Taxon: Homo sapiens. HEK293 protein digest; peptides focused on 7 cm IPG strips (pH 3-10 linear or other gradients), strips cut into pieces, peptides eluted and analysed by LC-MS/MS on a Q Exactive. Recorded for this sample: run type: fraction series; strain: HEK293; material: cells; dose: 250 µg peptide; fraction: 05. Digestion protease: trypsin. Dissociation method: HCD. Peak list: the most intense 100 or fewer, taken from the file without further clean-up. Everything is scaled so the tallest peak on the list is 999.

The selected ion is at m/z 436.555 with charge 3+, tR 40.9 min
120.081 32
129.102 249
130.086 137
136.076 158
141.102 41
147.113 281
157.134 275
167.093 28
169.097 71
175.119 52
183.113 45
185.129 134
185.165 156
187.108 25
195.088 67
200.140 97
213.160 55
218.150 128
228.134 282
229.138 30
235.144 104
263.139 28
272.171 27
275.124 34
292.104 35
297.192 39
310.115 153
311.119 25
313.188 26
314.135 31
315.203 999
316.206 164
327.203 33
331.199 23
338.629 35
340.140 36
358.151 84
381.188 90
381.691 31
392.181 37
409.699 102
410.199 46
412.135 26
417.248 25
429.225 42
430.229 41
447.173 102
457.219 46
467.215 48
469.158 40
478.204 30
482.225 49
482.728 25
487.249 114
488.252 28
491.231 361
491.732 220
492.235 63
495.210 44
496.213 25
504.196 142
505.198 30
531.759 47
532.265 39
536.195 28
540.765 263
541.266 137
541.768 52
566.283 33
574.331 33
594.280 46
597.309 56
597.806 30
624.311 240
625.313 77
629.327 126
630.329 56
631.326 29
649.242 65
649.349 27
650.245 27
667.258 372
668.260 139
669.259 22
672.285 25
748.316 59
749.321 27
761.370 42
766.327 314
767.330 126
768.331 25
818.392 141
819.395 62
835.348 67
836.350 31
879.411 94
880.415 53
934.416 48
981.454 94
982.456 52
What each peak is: {"147.113": "y1 +K", "218.150": "y2 +A", "315.203": "y3 +P", "487.249": "y5 +GD", "624.311": "y6 +H", "761.370": "y7 +H", "381.188": "y7^2", "818.392": "y8 +G", "409.699": "y8^2", "981.454": "y9 +Y", "491.231": "y9^2", "540.765": "y10^2 +V", "597.309": "y11^2 +L", "228.134": "b2 +(+43.01)-AL", "327.203": "b3 +V", "129.102": "y1-H2O", "130.086": "y1-NH3", "297.192": "y3-H2O", "482.225": "y9-H2O^2", "531.759": "y10-H2O^2", "200.140": "a2", "141.102": "int PA-CO", "167.093": "int GH-CO", "169.097": "int PA", "185.165": "int LV-CO", "195.088": "int GH", "213.160": "int LV", "235.144": "int VY-CO", "263.139": "int VY", "275.124": "int HH", "310.115": "int HGD", "358.151": "int YGH", "447.173": "int HHGD", "457.219": "int VYGH", "495.210": "int YGHH", "136.076": "immonium Y", "229.138": "b2+i", "311.119": "int HGD+i", "316.206": "y3+i", "381.691": "y7^2+i", "410.199": "y8^2+i", "482.728": "y9-H2O^2+i", "488.252": "y5+i", "491.732": "y9^2+i", "492.235": "y9^2+2i", "496.213": "int YGHH+i", "532.265": "y10-H2O^2+i", "541.266": "y10^2+i", "541.768": "y10^2+2i", "597.806": "y11^2+i", "625.313": "y6+i", "819.395": "y8+i", "982.456": "y9+i"}
Proposed sequence: (+43.01)-ALVYGHHGDPAK (0.99)
Mods: carbamylation on the N-terminus
Calculated monoisotopic mass: 1306.6418 Da
Explained intensity: 66%
Organism: Homo sapiens
Observed mass: 1306.643 Da